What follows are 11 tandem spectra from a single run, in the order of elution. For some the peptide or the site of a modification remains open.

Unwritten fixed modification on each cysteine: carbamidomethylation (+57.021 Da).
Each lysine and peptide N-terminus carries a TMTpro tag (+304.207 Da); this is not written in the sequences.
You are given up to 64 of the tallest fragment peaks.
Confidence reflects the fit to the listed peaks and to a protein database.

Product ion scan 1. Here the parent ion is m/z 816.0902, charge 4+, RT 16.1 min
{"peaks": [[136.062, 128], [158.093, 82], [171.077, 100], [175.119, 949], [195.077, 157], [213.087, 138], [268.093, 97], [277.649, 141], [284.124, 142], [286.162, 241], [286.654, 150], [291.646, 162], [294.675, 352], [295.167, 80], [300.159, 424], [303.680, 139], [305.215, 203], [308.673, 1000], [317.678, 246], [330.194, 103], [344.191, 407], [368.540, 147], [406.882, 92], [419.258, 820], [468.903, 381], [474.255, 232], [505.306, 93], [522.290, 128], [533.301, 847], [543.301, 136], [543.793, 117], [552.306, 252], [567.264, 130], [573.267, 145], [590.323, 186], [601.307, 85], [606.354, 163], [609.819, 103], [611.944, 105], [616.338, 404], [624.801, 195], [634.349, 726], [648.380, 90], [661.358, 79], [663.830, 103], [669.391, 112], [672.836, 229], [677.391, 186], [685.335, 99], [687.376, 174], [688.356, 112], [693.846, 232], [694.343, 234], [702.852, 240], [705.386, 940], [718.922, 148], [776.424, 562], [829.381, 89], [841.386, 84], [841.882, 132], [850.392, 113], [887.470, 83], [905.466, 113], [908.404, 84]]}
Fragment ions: {"175.119": "y1 +R", "474.255": "y10^2", "552.306": "y11^2 +R", "368.540": "y11^3", "609.819": "y12^2 +D", "406.882": "y12^3", "702.852": "y14^2 +GE", "468.903": "y14^3", "419.258": "b1 +N", "533.301": "b2 +N", "634.349": "b3 +T", "705.386": "b4 +A", "776.424": "b5 +A", "158.093": "y1-NH3", "543.301": "y11-H2O^2", "543.793": "y11-NH3^2", "601.307": "y12-NH3^2", "693.846": "y14-H2O^2", "694.343": "y14-NH3^2", "616.338": "b3-H2O", "687.376": "b4-H2O", "688.356": "b4-NH3", "505.306": "a2", "606.354": "a3", "677.391": "a4", "305.215": "intact tag"}
Candidate: NNTAADT(ph)EDEES(ph)DGEDRGGGTSGSLRR selected as M+1
Confidence in the match: 85%
Bond coverage: 10 of 26; Observed mass: 3260.332 Da (M+1 peak); Order not fixed by the main ion series: D6-D13, G14-E15, G18-R26

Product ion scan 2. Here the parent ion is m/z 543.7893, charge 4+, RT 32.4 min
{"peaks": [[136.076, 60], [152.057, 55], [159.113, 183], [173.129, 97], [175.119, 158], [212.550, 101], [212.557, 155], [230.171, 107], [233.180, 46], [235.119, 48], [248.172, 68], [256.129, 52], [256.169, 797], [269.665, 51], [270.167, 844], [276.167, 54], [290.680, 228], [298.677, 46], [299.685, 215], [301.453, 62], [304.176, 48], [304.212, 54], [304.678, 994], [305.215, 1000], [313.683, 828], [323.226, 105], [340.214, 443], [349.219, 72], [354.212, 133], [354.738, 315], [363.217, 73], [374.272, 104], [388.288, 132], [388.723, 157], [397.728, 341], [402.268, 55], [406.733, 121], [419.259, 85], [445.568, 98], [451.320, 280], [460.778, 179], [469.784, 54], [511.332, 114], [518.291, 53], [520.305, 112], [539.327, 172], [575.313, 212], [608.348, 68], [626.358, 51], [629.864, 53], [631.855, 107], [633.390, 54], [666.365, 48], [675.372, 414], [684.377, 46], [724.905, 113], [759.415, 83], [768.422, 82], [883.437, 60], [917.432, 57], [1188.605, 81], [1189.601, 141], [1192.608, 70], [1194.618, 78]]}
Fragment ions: {"451.320": "y1 +K", "304.212": "y2^2 +R", "354.738": "y3^2 +T", "419.259": "y4^2 +E", "402.268": "b1 +P", "539.327": "b2 +H", "270.167": "b2^2", "626.358": "b3 +S", "313.683": "b3^2", "363.217": "b4^2 +V", "406.733": "b5^2 +S", "460.778": "y5-H3PO4^2", "518.291": "y6-H3PO4^2", "575.313": "y7-H3PO4^2", "631.855": "y8-H3PO4^2", "675.372": "y9-H3PO4^2", "724.905": "y10-H3PO4^2", "768.422": "y11-H3PO4^2", "608.348": "b3-H2O", "304.678": "b3-H2O^2", "354.212": "b4-H2O^2", "397.728": "b5-H2O^2", "374.272": "a1", "511.332": "a2", "305.215": "intact tag"}
Candidate: PHSVSLNDT(ph)ETRK
Confidence in the match: 95%
Precursor error: +2.2 ppm; Bond coverage: 9 of 12; Observed mass: 2171.128 Da; Order not fixed by the main ion series: L6-T9

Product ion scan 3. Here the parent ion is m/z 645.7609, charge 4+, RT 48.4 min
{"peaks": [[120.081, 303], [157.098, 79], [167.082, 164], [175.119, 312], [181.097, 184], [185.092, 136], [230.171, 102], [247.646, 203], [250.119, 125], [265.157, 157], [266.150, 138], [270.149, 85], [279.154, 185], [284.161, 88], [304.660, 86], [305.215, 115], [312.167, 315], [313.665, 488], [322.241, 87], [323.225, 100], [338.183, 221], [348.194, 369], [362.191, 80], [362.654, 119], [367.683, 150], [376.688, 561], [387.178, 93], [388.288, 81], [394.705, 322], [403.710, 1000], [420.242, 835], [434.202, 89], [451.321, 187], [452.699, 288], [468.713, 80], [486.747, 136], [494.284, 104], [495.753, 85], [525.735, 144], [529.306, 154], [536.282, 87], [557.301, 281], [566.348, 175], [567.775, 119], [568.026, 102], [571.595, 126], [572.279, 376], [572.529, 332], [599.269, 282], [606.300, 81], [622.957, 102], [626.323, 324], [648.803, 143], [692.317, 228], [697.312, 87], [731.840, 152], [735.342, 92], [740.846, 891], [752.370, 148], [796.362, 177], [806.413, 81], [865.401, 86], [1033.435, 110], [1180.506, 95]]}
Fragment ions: {"175.119": "y1 +R", "338.183": "y2 +Y", "494.284": "y3 +R", "247.646": "y3^2", "312.167": "y4^2 +E", "752.370": "y5 +E", "376.688": "y5^2", "434.202": "y6^2 +D", "420.242": "b1 +D", "557.301": "b2 +H", "279.154": "b2^2", "362.654": "b3^2 +S(ph)", "606.300": "y4-NH3", "735.342": "y5-NH3", "367.683": "y5-H2O^2", "468.713": "y7-H3PO4^2", "525.735": "y8-H3PO4^2", "599.269": "y9-H3PO4^2", "648.803": "y10-H3PO4^2", "692.317": "y11-H3PO4^2", "740.846": "y12-H3PO4^2", "270.149": "b2-H2O^2", "626.323": "b3-H3PO4", "313.665": "b3-H3PO4^2", "362.191": "b4-H3PO4^2", "452.699": "b5-H3PO4^2", "529.306": "a2", "157.098": "int(PS-CO)", "167.082": "int(PS-H2O)", "185.092": "int(PS)", "266.150": "int(PSV-H2O)", "284.161": "int(PSV)", "120.081": "imm F", "305.215": "intact tag"}
Candidate: DHS(ph)PT(ph)PSVFNS(ph)DEERYR
Confidence in the match: 99%
Precursor error: +2.0 ppm; Bond coverage: 9 of 16; Observed mass: 2579.014 Da; Order not fixed by the main ion series: P4-S11

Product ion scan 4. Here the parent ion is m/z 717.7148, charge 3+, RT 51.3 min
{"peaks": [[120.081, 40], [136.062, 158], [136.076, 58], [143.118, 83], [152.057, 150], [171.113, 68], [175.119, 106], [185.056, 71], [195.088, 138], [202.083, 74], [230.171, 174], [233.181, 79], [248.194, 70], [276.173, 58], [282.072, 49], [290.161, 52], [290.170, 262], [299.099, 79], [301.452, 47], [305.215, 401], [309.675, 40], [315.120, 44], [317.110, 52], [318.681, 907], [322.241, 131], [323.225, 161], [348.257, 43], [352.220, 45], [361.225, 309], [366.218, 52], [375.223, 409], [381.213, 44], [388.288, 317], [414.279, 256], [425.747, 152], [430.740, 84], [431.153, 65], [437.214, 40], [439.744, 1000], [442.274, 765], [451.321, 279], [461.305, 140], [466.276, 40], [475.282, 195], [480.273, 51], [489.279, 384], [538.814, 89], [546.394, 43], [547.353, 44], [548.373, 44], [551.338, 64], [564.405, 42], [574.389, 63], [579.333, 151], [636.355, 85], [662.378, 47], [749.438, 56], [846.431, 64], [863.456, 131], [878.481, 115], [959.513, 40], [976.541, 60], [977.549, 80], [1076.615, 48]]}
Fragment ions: {"442.274": "b1 +H", "579.333": "b2 +H", "290.170": "b2^2", "636.355": "b3 +G", "318.681": "b3^2", "749.438": "b4 +L", "375.223": "b4^2", "878.481": "b5 +E", "439.744": "b5^2", "977.549": "b6 +V", "489.279": "b6^2", "1076.615": "b7 +V", "538.814": "b7^2", "202.083": "y2-H3PO4", "317.110": "y3-H3PO4", "431.153": "y4-H3PO4", "863.456": "y5-H3PO4", "976.541": "y6-H3PO4", "309.675": "b3-H2O^2", "366.218": "b4-H2O^2", "430.740": "b5-H2O^2", "480.273": "b6-H2O^2", "414.279": "a1", "551.338": "a2", "143.118": "int(GL-CO)", "171.113": "int(GL)", "195.088": "int(HG)", "437.214": "int(HGLE)", "546.394": "int(IK)", "547.353": "int(KN)", "662.378": "int(KND)", "305.215": "intact tag"}
Candidate: HHGLEVVIKNDS(ph)N selected as M+1
Confidence in the match: 99%
Bond coverage: 7 of 12; Observed mass: 2150.123 Da (M+1 peak); Order not fixed by the main ion series: I8-N13

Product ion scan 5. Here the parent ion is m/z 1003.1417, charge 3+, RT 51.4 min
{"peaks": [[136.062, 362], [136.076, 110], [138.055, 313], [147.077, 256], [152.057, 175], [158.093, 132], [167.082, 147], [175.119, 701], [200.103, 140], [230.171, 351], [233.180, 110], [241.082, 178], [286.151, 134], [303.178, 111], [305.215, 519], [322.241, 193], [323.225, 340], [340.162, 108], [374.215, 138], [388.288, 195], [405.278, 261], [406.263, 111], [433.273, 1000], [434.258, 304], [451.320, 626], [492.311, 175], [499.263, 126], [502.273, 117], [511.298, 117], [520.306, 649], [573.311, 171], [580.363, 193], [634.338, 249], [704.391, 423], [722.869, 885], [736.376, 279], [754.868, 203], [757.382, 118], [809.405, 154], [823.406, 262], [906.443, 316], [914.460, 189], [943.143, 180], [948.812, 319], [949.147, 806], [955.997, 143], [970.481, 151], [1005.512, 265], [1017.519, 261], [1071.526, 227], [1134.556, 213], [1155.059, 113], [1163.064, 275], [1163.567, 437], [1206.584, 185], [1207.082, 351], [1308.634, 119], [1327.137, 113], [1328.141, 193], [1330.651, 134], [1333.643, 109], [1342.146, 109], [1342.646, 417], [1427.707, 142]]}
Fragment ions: {"175.119": "y1 +R", "303.178": "y2 +Q", "374.215": "y3 +A", "502.273": "y4 +Q", "573.311": "y5 +A", "736.376": "y6 +Y", "823.406": "y7 +S", "754.868": "y13^2", "433.273": "b1 +Q", "520.306": "b2 +S", "704.391": "b4 +PS", "1017.519": "b7 +PSE", "158.093": "y1-NH3", "286.151": "y2-NH3", "906.443": "y8-CH4SO", "1005.512": "y9-CH4SO", "1134.556": "y10-CH4SO", "722.869": "y13-CH4SO^2", "405.278": "a1", "492.311": "a2", "136.076": "imm Y", "305.215": "intact tag"}
Candidate: QSPSPSEVSQS(ph)PGREVM(ox)SYAQAQR selected as M+1
Confidence in the match: 50%
Lower-ranked matches: QSPSPSEVS(ph)QSPGREVM(ox)SYAQAQR selected as M+1 [25%]; QSPSPSEVS(ph)QSP(ox)GREVMSYAQAQR selected as M+1 [15%]; QSPSPS(ph)EVSQSPGREVM(ox)SYAQAQR selected as M+1 [5%]
The site of the modification is ambiguous.
Observed mass: 3006.403 Da (M+1 peak)

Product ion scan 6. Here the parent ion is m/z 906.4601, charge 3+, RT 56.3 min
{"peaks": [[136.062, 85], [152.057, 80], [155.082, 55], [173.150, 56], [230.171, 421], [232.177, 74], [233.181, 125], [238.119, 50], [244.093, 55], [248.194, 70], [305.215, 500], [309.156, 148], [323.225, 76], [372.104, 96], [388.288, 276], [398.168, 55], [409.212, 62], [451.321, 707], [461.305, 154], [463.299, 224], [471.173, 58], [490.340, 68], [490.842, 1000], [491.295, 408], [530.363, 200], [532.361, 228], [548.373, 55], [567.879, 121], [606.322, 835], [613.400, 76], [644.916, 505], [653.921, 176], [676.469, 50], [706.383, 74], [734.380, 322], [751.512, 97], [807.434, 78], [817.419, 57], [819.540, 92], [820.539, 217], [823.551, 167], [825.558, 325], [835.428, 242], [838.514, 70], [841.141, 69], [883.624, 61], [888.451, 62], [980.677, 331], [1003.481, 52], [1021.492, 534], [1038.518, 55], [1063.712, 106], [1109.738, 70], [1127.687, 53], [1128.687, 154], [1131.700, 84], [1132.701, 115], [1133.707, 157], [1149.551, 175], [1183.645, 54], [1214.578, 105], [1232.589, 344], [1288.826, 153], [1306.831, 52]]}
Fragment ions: {"451.321": "y1 +K", "883.624": "y2 +K", "980.677": "y3 +P", "490.842": "y3^2", "491.295": "b1 +W", "606.322": "b2 +D", "734.380": "b3 +Q", "835.428": "b4 +T", "1021.492": "b6 +AD", "1149.551": "b7 +Q", "1063.712": "y4-H3PO4", "532.361": "y4-H3PO4^2", "567.879": "y5-H3PO4^2", "1288.826": "y7-H3PO4", "644.916": "y7-H3PO4^2", "817.419": "b4-H2O", "888.451": "b5-H2O", "1003.481": "b6-H2O", "1232.589": "b8-H3PO4", "463.299": "a1", "706.383": "a3", "807.434": "a4", "155.082": "int(PG)", "244.093": "int(DQ)", "530.363": "int(PK)", "305.215": "intact tag"}
Candidate: WDQTADQT(ph)PGAT(ph)PKK selected as M+1
Confidence in the match: 99%
Bond coverage: 9 of 14; Observed mass: 2716.358 Da (M+1 peak); Order not fixed by the main ion series: A5-D6, T8-T12

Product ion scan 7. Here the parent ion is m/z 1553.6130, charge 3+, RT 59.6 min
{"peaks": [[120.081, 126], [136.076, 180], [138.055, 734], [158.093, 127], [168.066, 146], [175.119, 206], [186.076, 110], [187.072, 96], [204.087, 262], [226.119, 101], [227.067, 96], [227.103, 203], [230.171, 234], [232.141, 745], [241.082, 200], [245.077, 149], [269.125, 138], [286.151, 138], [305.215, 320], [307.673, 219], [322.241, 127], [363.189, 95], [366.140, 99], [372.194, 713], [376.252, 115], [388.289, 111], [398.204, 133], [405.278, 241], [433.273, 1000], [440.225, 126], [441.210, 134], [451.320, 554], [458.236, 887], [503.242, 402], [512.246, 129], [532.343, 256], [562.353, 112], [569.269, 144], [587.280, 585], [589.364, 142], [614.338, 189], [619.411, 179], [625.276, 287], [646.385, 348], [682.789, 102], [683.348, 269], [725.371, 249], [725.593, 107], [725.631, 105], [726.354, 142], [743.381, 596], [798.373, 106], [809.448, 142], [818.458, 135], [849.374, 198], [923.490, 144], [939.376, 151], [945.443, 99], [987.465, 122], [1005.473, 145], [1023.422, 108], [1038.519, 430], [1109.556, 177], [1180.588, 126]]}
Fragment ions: {"175.119": "y1 +R", "232.141": "y2 +G", "458.236": "y4 +PE", "614.338": "y5 +R", "307.673": "y5^2", "743.381": "y6 +E", "372.194": "y6^2", "1005.473": "y8 +FD", "503.242": "y8^2", "625.276": "y10^2 +ED", "682.789": "y11^2 +D", "433.273": "b1 +Q", "532.343": "b2 +V", "646.385": "b3 +N", "809.448": "b4 +Y", "923.490": "b5 +N", "1038.519": "b6 +D", "1109.556": "b7 +A", "1180.588": "b8 +A", "158.093": "y1-NH3", "440.225": "y4-H2O", "441.210": "y4-NH3", "725.371": "y6-H2O", "726.354": "y6-NH3", "363.189": "y6-H2O^2", "987.465": "y8-H2O", "939.376": "y16-H3PO4^2", "405.278": "a1", "187.072": "int(DA)", "227.067": "int(ED-H2O)", "227.103": "int(PE)", "245.077": "int(ED)", "286.151": "int(ER)", "512.246": "int(ERPE)", "120.081": "imm F", "136.076": "imm Y", "305.215": "intact tag"}
Candidate: QVNYNDAAQEDQDNQS(ph)EYSVGS(ph)EEEDEDFDERPEGR selected as M+1
Confidence in the match: 35%
Lower-ranked matches: QVNYNDAAQEDQDNQSEYS(ph)VGS(ph)EEEDEDFDERPEGR selected as M+1 [30%]; QVNYNDAAQEDQDNQSEY(ph)SVGS(ph)EEEDEDFDERPEGR selected as M+1 [15%]; QVNYNDAAQEDQDNQS(ph)EYS(ph)VGSEEEDEDFDERPEGR selected as M+1 [5%]
The site of the modification is ambiguous.
Observed mass: 4657.817 Da (M+1 peak)

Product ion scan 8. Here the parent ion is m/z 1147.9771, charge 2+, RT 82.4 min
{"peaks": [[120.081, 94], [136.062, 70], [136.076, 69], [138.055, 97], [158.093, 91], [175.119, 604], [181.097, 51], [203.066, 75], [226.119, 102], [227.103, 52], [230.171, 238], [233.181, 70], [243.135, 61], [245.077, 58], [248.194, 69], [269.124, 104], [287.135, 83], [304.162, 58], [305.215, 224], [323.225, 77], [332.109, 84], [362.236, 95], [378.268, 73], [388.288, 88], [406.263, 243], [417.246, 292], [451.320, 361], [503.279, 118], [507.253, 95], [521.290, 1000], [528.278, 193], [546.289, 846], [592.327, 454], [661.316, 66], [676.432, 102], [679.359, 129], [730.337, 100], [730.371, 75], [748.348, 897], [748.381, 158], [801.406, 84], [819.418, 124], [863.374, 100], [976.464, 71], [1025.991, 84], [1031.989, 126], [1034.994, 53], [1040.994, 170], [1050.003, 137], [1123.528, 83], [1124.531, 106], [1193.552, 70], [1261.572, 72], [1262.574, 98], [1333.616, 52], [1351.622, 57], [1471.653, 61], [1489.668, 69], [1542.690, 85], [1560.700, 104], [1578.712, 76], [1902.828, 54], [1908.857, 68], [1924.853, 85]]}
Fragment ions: {"175.119": "y1 +R", "304.162": "y2 +E", "417.246": "y3 +L", "546.289": "y4 +E", "661.316": "y5 +D", "748.348": "y6 +S", "863.374": "y7 +D", "976.464": "y8 +L", "1123.528": "y9 +F", "406.263": "b1 +T", "521.290": "b2 +D", "592.327": "b3 +A", "679.359": "b4 +S", "158.093": "y1-NH3", "287.135": "y2-NH3", "528.278": "y4-H2O", "730.337": "y6-H2O", "503.279": "b2-H2O", "748.381": "b5-H3PO4", "819.418": "b6-H3PO4", "378.268": "a1", "203.066": "int(DS)", "243.135": "int(EL)", "245.077": "int(DE)", "332.109": "int(SDE)", "120.081": "imm F", "305.215": "intact tag", "1124.531": "y9 iso1"}
Candidate: TDASS(ph)ASS(ph)FLDSDELER selected as M+1
Confidence in the match: 45%
Lower-ranked matches: TDASS(ph)AS(ph)SFLDSDELER selected as M+1 [35%]; TDASSAS(ph)S(ph)FLDSDELER selected as M+1 [15%]
The site of the modification is ambiguous.
Observed mass: 2293.940 Da (M+1 peak)

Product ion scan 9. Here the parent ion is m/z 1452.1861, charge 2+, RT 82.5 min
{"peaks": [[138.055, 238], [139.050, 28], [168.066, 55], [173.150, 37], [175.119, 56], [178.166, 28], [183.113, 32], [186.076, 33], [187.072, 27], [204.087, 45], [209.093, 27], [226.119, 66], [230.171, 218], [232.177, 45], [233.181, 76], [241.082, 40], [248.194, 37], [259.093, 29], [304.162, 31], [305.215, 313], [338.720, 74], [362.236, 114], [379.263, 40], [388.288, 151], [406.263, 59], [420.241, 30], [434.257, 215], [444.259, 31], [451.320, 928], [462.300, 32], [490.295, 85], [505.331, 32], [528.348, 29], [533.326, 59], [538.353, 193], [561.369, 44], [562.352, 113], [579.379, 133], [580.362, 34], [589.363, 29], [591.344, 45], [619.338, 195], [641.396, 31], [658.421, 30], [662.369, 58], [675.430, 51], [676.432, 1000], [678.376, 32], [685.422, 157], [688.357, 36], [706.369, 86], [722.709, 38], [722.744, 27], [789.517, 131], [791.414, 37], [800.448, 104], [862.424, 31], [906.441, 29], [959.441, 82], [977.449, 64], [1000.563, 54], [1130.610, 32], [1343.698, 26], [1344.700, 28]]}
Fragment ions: {"451.320": "y1 +K", "538.353": "y2 +S", "685.422": "y3 +F", "800.448": "y4 +D", "1000.563": "y6 +SI", "1343.698": "y9 +DVE", "362.236": "b1 +G", "490.295": "b2 +Q", "619.338": "b3 +E", "706.369": "b4 +S", "688.357": "b4-H2O", "862.424": "b6-H3PO4", "977.449": "b7-H3PO4", "462.300": "a2", "591.344": "a3", "678.376": "a4", "305.215": "intact tag", "1344.700": "y9 iso1"}
Candidate: GQESSS(ph)DQEQVDVESIDFSK selected as M+1
Confidence in the match: 55%
Lower-ranked matches: GQESS(ph)SDQEQVDVESIDFSK selected as M+1 [40%]
The site of the modification is ambiguous.
Observed mass: 2902.358 Da (M+1 peak)

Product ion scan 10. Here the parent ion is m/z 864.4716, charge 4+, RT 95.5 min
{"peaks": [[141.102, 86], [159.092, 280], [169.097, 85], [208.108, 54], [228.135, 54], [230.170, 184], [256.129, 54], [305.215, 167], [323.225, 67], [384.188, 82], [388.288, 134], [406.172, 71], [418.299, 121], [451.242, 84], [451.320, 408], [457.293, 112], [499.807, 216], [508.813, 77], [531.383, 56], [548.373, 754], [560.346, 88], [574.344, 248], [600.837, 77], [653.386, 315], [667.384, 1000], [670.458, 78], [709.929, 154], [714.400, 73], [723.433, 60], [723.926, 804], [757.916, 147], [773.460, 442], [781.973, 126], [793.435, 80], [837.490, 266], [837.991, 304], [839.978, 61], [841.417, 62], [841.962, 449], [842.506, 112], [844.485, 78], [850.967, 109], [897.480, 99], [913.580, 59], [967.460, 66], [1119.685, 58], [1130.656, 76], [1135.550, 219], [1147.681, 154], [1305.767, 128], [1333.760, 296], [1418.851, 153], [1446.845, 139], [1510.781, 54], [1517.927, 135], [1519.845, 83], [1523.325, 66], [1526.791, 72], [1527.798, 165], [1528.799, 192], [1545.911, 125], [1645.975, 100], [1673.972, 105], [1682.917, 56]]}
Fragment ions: {"451.320": "y1 +K", "548.373": "y2 +P", "418.299": "b1 +L", "531.383": "b2 +I", "913.580": "b5 +RPE", "457.293": "b5^2", "1147.681": "b7 +YA", "574.344": "b7^2", "1333.760": "b8 +W", "667.384": "b8^2", "1446.845": "b9 +I", "723.926": "b9^2", "1545.911": "b10 +V", "773.460": "b10^2", "1673.972": "b11 +Q", "837.490": "b11^2", "842.506": "y6-H3PO4", "499.807": "y7-H3PO4^2", "600.837": "y9-H3PO4^2", "714.400": "y12-H3PO4^2", "757.916": "y13-H3PO4^2", "793.435": "y14-H3PO4^2", "1682.917": "y15-H3PO4", "841.962": "y15-H3PO4^2", "670.458": "b3-NH3", "1130.656": "b7-NH3", "1119.685": "a7", "1305.767": "a8", "1418.851": "a9", "1517.927": "a10", "1645.975": "a11", "141.102": "int(PA-CO)", "169.097": "int(PA)", "228.135": "int(VQ)", "256.129": "int(PAS)", "384.188": "int(QPAS)", "159.092": "imm W", "305.215": "intact tag", "837.991": "b11^2 iso1"}
Candidate: LIRPEYAWIVQPASGAVSDRPGAS(ph)PK selected as M+1
Confidence in the match: 95%
Bond coverage: 10 of 25; Observed mass: 3453.857 Da (M+1 peak); Order not fixed by the main ion series: R3-E5, Y6-A7, P12-S24

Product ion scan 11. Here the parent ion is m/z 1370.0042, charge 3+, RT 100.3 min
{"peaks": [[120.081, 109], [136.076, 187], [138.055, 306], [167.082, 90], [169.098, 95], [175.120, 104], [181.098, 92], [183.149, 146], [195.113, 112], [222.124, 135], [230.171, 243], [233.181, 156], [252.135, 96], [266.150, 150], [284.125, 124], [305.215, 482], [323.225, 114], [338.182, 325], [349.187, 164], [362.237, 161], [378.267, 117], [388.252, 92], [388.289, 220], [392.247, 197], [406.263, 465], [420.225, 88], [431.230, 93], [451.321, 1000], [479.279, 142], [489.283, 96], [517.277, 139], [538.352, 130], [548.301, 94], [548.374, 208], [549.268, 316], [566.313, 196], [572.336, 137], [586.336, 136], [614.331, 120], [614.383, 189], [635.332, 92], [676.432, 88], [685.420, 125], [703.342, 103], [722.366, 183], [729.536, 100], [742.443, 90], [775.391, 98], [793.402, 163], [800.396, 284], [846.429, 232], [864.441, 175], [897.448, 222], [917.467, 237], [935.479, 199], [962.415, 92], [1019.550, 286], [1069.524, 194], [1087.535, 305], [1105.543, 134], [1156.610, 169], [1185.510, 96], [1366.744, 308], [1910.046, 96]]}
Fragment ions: {"451.321": "y1 +K", "614.383": "y2 +Y", "742.443": "y3 +Q", "1019.550": "y6 +GGY", "1156.610": "y7 +H", "1366.744": "y9 +PL", "1910.046": "y14", "392.247": "b1 +S", "479.279": "b2 +S", "566.313": "b3 +S", "962.415": "b7", "548.301": "b3-H2O", "635.332": "b4-H2O", "722.366": "b5-H3PO4", "793.402": "b6-H3PO4", "864.441": "b7-H3PO4", "935.479": "b8-H3PO4", "252.135": "int(PPG)", "266.150": "int(PPA)", "284.125": "int(PAD)", "349.187": "int(PPPG)", "420.225": "int(PGPPA)", "431.230": "int(PLGY)", "517.277": "int(PPGPPA)", "549.268": "int(PPAPAD)", "136.076": "imm Y", "305.215": "intact tag"}
Candidate: SSSSS(ph)AAAST(ph)PPPGPPAPADPLGYLPLHGGYQYK selected as M+1
Confidence in the match: 35%
Lower-ranked matches: SSSS(ph)SAAAST(ph)PPPGPPAPADPLGYLPLHGGYQYK selected as M+1 [30%]; SSSSS(ph)AAAS(ph)TPPPGPPAPADPLGYLPLHGGYQYK selected as M+1 [10%]; SSSS(ph)SAAAS(ph)TPPPGPPAPADPLGYLPLHGGYQYK selected as M+1 [10%]
The site of the modification is ambiguous.
Observed mass: 4106.991 Da (M+1 peak)

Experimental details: Sample organism: Mus musculus. Experimental condition: run type: fraction series; material: leukemia cells from xenograft; health: CRLF2-rearranged Ph-like B-cell acute lymphoblastic leukemia; treatment: ruxolitinib in vivo; extract: TiO2 phosphopeptide enrichment; mixed channels: ruxolitinib 0, 3, 7, 28, 56 days in two xenograft models; fraction: 4. The digestion used trypsin. Mass spectrometer: Q Exactive HF. Fragmentation method: HCD.